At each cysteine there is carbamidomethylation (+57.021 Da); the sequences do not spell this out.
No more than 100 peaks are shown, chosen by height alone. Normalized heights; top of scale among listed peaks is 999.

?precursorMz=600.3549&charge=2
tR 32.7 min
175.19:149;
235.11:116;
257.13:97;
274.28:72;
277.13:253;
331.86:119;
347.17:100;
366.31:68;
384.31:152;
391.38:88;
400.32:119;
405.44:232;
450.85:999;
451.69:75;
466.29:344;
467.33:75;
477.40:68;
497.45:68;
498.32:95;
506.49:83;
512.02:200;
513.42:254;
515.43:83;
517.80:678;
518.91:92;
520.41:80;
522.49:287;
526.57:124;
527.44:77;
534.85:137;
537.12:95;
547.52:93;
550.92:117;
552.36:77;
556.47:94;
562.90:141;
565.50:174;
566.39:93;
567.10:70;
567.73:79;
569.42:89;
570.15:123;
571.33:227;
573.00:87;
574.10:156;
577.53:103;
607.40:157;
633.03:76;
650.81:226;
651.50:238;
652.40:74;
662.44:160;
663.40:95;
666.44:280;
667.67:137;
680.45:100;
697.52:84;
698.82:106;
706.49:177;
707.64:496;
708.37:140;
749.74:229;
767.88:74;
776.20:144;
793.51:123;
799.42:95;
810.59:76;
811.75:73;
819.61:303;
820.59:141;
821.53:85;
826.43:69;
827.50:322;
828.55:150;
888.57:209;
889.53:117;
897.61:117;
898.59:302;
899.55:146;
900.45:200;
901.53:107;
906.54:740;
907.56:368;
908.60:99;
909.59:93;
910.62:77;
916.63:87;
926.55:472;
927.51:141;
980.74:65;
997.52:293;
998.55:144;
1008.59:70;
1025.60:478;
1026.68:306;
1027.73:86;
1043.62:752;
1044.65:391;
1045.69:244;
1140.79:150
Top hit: RHSLVSFVVR
Confidence: secure
Alternative assignments: nothing close
PTMs: none; Chemical formula: C54H90N18O13; Error: +1.5 ppm; Share of listed intensity explained: 38%; Backbone bonds with an ion: 9 of 9; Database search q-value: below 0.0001; Protein: Spondin-2 (SPON2, Q9BUD6); Protein's organism: Homo sapiens
Peak labels: 1043.62: y9 | 906.54: y8 | 1025.60: b9 | 926.55: b8 | 1044.65: y9 M+1 | 907.56: y8 M+1 | 466.29: a4 | 827.50: b7 | 1026.68: b9 M+1 | 819.61: y7 | 522.49: y9^2 | 277.13: b2-NH3 | 888.57: y8-H2O | 706.49: y6 | 662.44: b6-H2O | 607.40: y5 | 828.55: b7 M+1 | 175.19: y1 | 820.59: y7 M+1 | 927.51: b8 M+1 | 680.45: b6 | 520.41: y4 | 810.59: b7-NH3 | 274.28: y2 | 1008.59: b9-NH3 | 477.40: b4-NH3

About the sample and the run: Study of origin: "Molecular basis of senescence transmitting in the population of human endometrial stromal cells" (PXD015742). organism=Homo sapiens. The study asks whether senescent human endometrial stromal cells transmit senescence to young cells through secreted factors. Conditioned media from young control cells and from H2O2-induced senescent cells were compared by shotgun secretome proteomics. Conditions of this sample: strain: endometrial stromal cells from menstrual blood; material: conditioned medium (secretome); treatment: sublethal H2O2 oxidative stress (senescent); time: 7 days after oxidative stress; medium: serum-free DMEM/F12, 16 h conditioning. Proteins were cut into peptides with trypsin. Acquisition was done on LTQ Orbitrap Velos. The fragment scans are low resolution (about ±0.5 m/z).